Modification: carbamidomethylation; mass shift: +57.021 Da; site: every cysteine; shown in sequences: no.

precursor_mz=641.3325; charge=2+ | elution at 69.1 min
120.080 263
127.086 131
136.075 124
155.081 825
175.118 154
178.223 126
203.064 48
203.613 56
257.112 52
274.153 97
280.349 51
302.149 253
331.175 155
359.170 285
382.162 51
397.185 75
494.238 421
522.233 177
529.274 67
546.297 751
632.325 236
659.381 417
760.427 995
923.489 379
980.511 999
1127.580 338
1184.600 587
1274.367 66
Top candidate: PGFGYTLGNSLR
Estimated probability: 99%
Modifications: none
Error: -0.7 ppm
Bond coverage: 8 of 11
Residues the ladder does not order: G8-L11
Identified fragments: {"immonium F": 120.080, "a2": 127.086, "immonium Y": 136.075, "b2": 155.081, "y1": 175.118, "a3": 274.153, "b3": 302.149, "a4": 331.175, "b4": 359.170, "a5": 494.238, "b5": 522.233, "y5-17": 529.274, "y5": 546.297, "precursor-18^2": 632.325, "y6": 659.381, "y7": 760.427, "y8": 923.489, "y9": 980.511, "y10": 1127.580, "y11": 1184.600}

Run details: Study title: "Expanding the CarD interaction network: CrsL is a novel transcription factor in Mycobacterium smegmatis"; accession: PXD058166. The biological material was derived from Mycolicibacterium smegmatis. Sample conditions: material: cells; genotype: CarD-FLAG; treatment: anhydrotetracycline induction; dose: 1 ng/mL anhydrotetracycline; time: stationary phase (24 h); medium: Middlebrook 7H9 with 0.2% glycerol and 0.05% Tween 80; extract: anti-FLAG immunoprecipitation eluate. The proteins were cleaved with trypsin. Which instrument and fragmentation? Orbitrap Fusion Lumos and HCD.